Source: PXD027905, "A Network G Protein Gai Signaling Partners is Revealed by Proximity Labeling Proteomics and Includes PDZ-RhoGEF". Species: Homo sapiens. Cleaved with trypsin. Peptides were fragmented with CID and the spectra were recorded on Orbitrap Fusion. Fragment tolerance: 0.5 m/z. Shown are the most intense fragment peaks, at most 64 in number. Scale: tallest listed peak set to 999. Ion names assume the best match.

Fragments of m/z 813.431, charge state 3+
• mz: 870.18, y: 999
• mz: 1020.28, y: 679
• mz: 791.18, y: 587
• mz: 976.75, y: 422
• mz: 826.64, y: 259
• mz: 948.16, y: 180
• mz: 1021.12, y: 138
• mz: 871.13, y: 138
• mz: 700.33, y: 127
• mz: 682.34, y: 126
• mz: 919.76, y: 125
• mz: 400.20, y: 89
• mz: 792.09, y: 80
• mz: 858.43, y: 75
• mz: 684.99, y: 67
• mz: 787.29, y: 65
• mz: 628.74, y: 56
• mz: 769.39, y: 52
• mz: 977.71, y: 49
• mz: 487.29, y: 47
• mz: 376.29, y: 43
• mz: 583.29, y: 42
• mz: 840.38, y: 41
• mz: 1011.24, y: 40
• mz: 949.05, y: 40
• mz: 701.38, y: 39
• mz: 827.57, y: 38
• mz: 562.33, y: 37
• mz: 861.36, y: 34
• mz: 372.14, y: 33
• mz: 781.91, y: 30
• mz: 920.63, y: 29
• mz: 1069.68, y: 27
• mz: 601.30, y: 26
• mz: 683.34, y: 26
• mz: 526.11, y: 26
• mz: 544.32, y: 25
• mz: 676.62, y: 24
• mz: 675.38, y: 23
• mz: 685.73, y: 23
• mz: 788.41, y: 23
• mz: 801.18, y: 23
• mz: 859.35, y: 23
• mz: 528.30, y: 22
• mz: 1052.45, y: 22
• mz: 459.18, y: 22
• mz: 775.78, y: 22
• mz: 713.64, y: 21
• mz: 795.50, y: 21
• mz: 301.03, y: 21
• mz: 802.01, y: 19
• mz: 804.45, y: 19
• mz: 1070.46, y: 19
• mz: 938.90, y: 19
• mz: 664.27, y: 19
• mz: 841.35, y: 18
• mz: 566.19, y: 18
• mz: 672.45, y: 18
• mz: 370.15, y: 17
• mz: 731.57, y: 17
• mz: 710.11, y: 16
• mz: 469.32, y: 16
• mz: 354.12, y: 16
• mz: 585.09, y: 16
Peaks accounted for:
870.18 → y15++
1020.28 → y19++
791.18 → y13++
976.75 → y18++
826.64 → y14++
948.16 → y17++
700.33 → b9
682.34 → b9-H2O
919.76 → y16++
400.20 → b5
858.43 → b11
787.29 → b10
769.39 → b10-H2O
487.29 → b6
376.29 → y1
840.38 → b11-H2O
701.38 → b9 iso1
562.33 → y3
1069.68 → y20++
601.30 → b8
675.38 → y4
788.41 → b10 iso1
859.35 → b11 iso1
1052.45 → b13-H2O
795.50 → y5-NH3
301.03 → b4
841.35 → b11-H2O iso1
Top hit: GGADVSGGVSAPDISLGEGHLSVK(tmt)
Assignment confidence: confident
Elemental formula: C101[13C]4H173N28[15N]O37 | Theoretical neutral mass: 2437.2652 Da | Matched intensity: 77% | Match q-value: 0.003 | From protein: Neuroblast differentiation-associated protein AHNAK (AHNAK, Q09666) | Location: 5568-5591 | Species: Homo sapiens